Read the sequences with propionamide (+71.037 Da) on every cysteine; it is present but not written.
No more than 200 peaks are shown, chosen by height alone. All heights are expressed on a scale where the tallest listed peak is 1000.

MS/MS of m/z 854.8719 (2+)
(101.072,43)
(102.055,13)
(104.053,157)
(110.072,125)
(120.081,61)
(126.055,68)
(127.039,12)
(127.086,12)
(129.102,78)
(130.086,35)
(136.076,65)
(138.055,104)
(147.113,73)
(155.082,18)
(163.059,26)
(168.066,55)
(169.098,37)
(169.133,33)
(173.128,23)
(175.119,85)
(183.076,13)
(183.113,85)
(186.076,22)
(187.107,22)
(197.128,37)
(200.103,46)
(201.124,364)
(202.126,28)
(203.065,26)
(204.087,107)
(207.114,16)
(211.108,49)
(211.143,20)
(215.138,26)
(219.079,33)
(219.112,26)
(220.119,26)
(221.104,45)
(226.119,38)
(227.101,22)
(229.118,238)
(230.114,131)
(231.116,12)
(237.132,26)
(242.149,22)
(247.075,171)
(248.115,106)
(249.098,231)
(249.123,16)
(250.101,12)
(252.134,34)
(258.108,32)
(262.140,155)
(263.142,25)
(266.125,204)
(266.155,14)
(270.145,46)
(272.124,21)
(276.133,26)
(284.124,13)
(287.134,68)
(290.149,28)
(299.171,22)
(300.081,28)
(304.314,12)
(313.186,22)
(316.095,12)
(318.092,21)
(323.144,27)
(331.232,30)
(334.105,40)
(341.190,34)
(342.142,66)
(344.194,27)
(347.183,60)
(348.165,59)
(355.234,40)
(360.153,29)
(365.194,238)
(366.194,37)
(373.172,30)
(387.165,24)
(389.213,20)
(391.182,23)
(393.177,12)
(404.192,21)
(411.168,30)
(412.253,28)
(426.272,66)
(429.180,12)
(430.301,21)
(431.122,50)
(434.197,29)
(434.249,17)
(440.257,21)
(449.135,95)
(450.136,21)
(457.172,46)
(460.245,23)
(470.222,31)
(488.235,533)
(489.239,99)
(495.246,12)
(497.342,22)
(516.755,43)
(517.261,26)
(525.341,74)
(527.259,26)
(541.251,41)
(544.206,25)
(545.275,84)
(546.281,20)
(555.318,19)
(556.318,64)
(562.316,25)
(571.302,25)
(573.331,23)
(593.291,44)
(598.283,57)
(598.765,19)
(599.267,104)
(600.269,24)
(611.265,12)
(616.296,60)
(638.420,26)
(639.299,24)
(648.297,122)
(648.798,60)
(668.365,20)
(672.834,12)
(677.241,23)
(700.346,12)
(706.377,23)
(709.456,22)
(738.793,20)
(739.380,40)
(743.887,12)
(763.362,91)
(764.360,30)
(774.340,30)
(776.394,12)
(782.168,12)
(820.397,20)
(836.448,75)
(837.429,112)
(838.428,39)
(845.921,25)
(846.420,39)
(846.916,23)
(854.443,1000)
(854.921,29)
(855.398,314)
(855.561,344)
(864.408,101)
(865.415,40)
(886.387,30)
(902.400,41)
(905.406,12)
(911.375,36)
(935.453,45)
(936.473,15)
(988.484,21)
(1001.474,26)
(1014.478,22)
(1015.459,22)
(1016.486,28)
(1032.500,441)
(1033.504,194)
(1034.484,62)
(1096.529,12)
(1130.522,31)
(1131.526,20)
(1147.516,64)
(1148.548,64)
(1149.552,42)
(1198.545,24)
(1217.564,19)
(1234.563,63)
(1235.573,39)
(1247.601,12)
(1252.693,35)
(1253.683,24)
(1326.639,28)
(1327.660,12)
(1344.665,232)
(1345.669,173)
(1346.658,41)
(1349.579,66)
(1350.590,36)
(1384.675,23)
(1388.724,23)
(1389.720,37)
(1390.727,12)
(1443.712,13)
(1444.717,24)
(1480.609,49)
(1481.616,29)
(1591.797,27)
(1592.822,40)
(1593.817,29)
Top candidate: EVMDSDPATFQPEDK
Conf.: 0.99
Alternative assignments: none in contention
Monoisotopic mass: 1707.7298 Da
Mass error: -0.3 ppm
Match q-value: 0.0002
Neutral mass: 1707.729 Da
Order not shown by the fragments: E1-V2
Assigned peaks:
mz,ion
101.072,imm. Q
102.055,a1
104.053,imm. M
120.081,imm. F
129.102,y1-H2O
130.086,y1-NH3
147.113,y1
169.098,internal PA
201.124,a2
202.126,a2 iso1
203.065,internal DS
211.108,b2-H2O
219.079,internal MD-CO
226.119,internal QP
227.101,internal PE
229.118,b2
231.116,internal VM
247.075,internal MD
249.123,internal TF
252.134,internal PAT-H2O
262.140,y2
263.142,y2 iso1
270.145,internal PAT
276.133,internal FQ
284.124,internal DPA
300.081,internal DSD-H2O
316.095,internal MDS-H2O
318.092,internal DSD
334.105,internal MDS
342.142,b3-H2O
360.153,b3
373.172,y3-H2O
391.182,y3
449.135,internal MDSD
450.136,internal MDSD iso1
457.172,b4-H2O
470.222,y4-H2O
488.235,y4
489.239,y4 iso1
516.755,y9(2+)
517.261,y9(2+) iso1
544.206,b5-H2O
545.275,internal PATFQ
546.281,internal PATFQ iso1
598.283,y5-H2O
599.267,y5-NH3
600.269,y5-NH3 iso1
616.296,y5
677.241,b6
763.362,y6
764.360,y6 iso1
864.408,y7
865.415,y7 iso1
935.453,y8
1014.478,y9-H2O
1015.459,y9-NH3
1032.500,y9
1033.504,y9 iso1
1147.516,y10
1234.563,y11
1235.573,y11 iso1
1349.579,y12
1350.590,y12 iso1
1480.609,y13
1481.616,y13 iso1
Probably mixed in: QHVPVFVSDEMVGHK, 2+, precursor 854.93. Ions: b2 266.125, y3 341.190, b3 365.194, y5 571.302, y6 700.346, y8 902.400, y9 1001.474, y10 1148.548, y11 1247.601, y12 1344.665

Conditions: Protein cleavage by trypsin. Source instrument: Q Exactive.